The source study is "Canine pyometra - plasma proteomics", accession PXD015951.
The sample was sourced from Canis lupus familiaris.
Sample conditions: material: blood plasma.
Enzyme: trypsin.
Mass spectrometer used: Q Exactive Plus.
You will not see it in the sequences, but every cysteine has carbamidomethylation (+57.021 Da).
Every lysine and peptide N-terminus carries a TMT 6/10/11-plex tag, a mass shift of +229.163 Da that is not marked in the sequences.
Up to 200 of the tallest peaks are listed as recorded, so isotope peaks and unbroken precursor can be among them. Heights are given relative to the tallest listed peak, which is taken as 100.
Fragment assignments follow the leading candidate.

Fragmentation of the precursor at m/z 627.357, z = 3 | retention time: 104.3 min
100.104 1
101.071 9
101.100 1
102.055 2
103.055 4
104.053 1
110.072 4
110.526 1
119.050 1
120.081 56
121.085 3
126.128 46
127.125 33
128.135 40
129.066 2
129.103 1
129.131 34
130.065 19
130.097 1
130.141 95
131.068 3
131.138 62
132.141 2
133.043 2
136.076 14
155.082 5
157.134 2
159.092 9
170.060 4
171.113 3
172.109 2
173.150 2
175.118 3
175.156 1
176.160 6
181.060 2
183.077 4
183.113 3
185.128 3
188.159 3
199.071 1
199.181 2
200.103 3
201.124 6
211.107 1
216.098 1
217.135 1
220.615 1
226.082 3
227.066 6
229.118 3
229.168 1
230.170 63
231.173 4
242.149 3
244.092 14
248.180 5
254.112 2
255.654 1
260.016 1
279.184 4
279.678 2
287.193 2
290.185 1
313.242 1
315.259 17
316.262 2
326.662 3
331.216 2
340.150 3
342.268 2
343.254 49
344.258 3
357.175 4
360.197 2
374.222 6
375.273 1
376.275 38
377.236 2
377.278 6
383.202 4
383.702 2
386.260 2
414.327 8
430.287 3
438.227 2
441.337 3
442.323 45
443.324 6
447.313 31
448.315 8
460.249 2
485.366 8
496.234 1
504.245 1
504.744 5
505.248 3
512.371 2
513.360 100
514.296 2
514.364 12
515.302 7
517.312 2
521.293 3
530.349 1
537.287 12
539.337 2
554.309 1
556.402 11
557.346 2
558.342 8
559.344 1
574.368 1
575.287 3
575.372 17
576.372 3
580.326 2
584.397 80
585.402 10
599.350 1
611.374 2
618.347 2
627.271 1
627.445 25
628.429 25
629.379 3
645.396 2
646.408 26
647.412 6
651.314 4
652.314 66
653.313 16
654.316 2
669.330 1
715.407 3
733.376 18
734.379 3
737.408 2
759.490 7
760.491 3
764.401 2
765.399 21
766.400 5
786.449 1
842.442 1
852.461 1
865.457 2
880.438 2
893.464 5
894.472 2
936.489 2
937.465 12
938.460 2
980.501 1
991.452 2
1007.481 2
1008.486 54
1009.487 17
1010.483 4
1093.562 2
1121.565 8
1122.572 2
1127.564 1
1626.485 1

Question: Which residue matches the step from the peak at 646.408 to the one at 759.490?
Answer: The gap is 113.082, which matches leucine or isoleucine (L/I), residue mass 113.084.

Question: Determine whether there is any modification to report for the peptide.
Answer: None to report.

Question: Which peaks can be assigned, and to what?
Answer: 376.275 y1+ +K, 447.313 y2+ +A, 575.372 y3+ +Q, 646.408 y4+ +A, 759.490 y5+ +L, 558.342 y8++ +QDL, 287.193 b1+ +G, 374.222 b2+ +S, 537.287 b3+ +Y, 652.314 b4+ +D, 765.399 b5+ +L, 893.464 b6+ +Q, 1008.486 b7+ +D, 1121.565 b8+ +L, 430.287 y2-NH3+, 279.678 y3-NH3++, 629.379 y4-NH3+, 991.452 b7-NH3+, 737.408 a5+, 865.457 a6+, 357.175 internal DLQ, 101.071 immonium Q, 136.076 immonium Y, 230.170 tag ion, 126.128 reporter, 127.125 reporter, 128.135 reporter, 129.131 reporter, 130.141 reporter, 131.138 reporter, 132.141 reporter 13C, 231.173 tag ion 13C, 377.278 y1+ 13C, 448.315 y2+ 13C, 576.372 y3+ 13C, 647.412 y4+ 13C, 653.313 b4+ 13C, 654.316 b4+ 13C2, 760.491 y5+ 13C, 766.400 b5+ 13C, 894.472 b6+ 13C, 1009.487 b7+ 13C, 1010.483 b7+ 13C2, 1122.572 b8+ 13C

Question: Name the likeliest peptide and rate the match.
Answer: GSYDLQDLLAQAK
Probability: 99%

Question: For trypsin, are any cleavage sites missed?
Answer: None.

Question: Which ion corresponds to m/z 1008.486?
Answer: At m/z 1008.486: b7+, corresponding to the first 7 residues (GSYDLQD), charge 1+.

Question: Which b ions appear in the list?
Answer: b1, b2, b3, b4, b5, b6, b7 and b8.